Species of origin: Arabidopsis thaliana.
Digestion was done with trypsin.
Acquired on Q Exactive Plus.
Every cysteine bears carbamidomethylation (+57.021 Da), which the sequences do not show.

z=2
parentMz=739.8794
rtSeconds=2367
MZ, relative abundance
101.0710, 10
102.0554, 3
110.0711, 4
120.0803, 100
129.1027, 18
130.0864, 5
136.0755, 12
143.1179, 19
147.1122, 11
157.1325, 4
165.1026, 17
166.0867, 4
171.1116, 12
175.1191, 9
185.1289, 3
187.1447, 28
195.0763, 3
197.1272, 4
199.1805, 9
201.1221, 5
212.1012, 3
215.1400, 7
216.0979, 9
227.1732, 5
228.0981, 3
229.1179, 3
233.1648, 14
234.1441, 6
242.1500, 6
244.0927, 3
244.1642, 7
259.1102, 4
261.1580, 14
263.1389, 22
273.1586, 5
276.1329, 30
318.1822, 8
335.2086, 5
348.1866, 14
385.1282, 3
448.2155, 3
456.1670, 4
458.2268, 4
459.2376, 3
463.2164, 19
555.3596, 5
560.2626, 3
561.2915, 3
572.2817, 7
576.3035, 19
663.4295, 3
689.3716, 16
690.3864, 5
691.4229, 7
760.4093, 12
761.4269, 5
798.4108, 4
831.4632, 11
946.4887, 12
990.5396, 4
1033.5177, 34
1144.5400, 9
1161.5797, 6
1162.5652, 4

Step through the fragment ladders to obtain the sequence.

At charge 2+, a precursor m/z of 739.8794 gives a neutral mass of 1477.744 Da.

y ions: C-terminus first, starting mass water plus a proton (19.018):
y1 147.1122: +128.0944 = K
y2 234.1441: +87.0319 = S
y3 348.1866: +114.0425 = N
y4 463.2164: +115.0298 = D
y5 576.3035: +113.0871 = L/I
y6 689.3716: +113.0681 = L/I
y7 760.4093: +71.0377 = A
y8 831.4632: +71.0539 = A
y9 946.4887: +115.0255 = D
y10 1033.5177: +87.0290 = S
y11 1161.5797: +128.0620 = Q
What is left from the last y ion to MH+: 317.17 = a gap, left open

Stepping through the b ions from the N-terminus, beginning from a proton (1.007):
b2 171.1116: +170.1043 = possibly A + V, or G + L/I
b3 318.1822: +147.0706 = F

That gives (170.1043 Da)FQSDAALLDNSK; these steps do not settle the rest. Any L could be I.

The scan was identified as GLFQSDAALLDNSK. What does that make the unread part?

170.1043 Da is GL, whose residues add up to 170.106.
Peptide mass: 1477.741 Da (calculated).

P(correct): 99%
Identified fragments:
101.0710	imm Q
120.0803	imm F
129.1027	y1-18
130.0864	y1-17
143.1179	a2
147.1122	y1
157.1325	internal AL-28
171.1116	b2
185.1289	internal AL
201.1221	internal LD-28
216.0979	internal QS
229.1179	internal LD
233.1648	internal LF-28
234.1441	y2
261.1580	internal LF
276.1329	internal FQ
318.1822	b3
348.1866	y3
463.2164	y4
572.2817	y11-18^2+
576.3035	y5
689.3716	y6
760.4093	y7
831.4632	y8
946.4887	y9
1033.5177	y10
1144.5400	y11-17
1161.5797	y11